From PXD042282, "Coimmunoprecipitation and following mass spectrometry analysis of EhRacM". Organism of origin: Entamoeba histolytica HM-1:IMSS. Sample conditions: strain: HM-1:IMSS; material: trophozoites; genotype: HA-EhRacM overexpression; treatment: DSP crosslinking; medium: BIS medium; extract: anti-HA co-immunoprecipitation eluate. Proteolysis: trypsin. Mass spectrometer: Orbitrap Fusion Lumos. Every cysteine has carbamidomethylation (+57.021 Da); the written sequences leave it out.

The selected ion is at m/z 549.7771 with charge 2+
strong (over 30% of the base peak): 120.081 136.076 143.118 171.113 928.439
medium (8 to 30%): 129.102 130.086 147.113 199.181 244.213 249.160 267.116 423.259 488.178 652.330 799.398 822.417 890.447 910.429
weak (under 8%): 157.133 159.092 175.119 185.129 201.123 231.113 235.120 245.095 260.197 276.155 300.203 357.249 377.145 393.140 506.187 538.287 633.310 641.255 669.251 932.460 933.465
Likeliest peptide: AVEFNDYLK
Confidence: high, 99%
Lower-ranked matches: none close
PTMs: none
Molecular formula: C51H75N11O16
Theoretical neutral mass: 1097.5393 Da
Mass error: +0.3 ppm
Matched intensity: 69%
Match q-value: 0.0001
Residues the ladder does not order: A1-V2
Annotated peaks: y(1) (147.113), y(2) (260.197), y(3) (423.259), y(4) (538.287), y(5) (652.330), y(6) (799.398), y(7) (928.439), b(2) (171.113), y(1)-H2O (129.102), y(1)-NH3 (130.086), y(7)-H2O (910.429), a(2) (143.118), FND internal (377.145), NDY internal (393.140), EFND internal (506.187), imm F (120.081), imm Y (136.076)